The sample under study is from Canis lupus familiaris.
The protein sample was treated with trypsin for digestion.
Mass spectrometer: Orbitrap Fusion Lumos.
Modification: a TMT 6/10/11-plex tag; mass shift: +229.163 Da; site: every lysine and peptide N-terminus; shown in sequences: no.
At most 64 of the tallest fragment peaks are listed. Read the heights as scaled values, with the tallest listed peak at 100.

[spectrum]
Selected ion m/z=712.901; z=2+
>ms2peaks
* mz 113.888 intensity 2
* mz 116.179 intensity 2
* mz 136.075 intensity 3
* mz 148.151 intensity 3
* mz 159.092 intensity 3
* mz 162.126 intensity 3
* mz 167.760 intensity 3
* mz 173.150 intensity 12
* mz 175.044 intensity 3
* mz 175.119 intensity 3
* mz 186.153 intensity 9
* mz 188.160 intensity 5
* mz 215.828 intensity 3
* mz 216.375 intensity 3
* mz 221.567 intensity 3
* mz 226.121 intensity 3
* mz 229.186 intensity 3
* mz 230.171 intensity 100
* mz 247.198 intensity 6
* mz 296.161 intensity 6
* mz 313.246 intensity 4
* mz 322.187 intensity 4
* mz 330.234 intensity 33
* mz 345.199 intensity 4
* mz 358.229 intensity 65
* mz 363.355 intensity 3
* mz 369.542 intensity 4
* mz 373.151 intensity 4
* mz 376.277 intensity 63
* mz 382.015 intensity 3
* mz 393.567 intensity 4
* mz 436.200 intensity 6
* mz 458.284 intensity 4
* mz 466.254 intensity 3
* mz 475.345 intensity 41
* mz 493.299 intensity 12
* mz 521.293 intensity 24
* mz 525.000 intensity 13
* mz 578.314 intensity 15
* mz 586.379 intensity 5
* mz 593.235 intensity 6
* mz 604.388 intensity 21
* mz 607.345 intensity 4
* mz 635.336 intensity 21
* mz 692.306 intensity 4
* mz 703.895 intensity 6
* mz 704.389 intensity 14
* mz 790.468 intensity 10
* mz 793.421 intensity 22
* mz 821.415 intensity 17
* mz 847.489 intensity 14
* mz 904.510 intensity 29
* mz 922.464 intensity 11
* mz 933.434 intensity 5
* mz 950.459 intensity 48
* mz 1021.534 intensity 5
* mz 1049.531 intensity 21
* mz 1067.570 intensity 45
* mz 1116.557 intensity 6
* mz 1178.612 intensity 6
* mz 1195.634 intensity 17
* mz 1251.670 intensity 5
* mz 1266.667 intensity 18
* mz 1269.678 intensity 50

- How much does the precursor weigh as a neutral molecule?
  1423.787 Da, where the mass equals 2 times (m/z − 1.00728).

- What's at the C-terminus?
  That is lysine (K).

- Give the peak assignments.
  376.277 y1; 475.345 y2; 604.388 y3; 790.468 y4; 847.489 y5; 904.510 y6; 1067.570 y7; 358.229 b1; 521.293 b2; 578.314 b3; 635.336 b4; 821.415 b5; 950.459 b6; 1049.531 b7; 586.379 y3-H2O; 933.434 b6-NH3; 330.234 a1; 493.299 a2; 607.345 a4; 793.421 a5; 922.464 a6; 1021.534 a7; 703.895 precursor-H2O^2+; 704.389 precursor-NH3^2+; 373.151 GWE internal; 136.075 Y immonium; 159.092 W immonium; 230.171 whole tag

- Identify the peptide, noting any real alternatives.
  QYGGWEVK
Certainty: firm, 99%

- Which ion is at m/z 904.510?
  Assignment for m/z 904.510: y6, i.e. the last 6 residues (GGWEVK), charge 1+.

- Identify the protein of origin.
  Exocyst complex component 2 (EXOC2, A0A8C0REU8), residues 533 to 540.

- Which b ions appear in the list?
  b1, b2, b3, b4, b5, b6 and b7.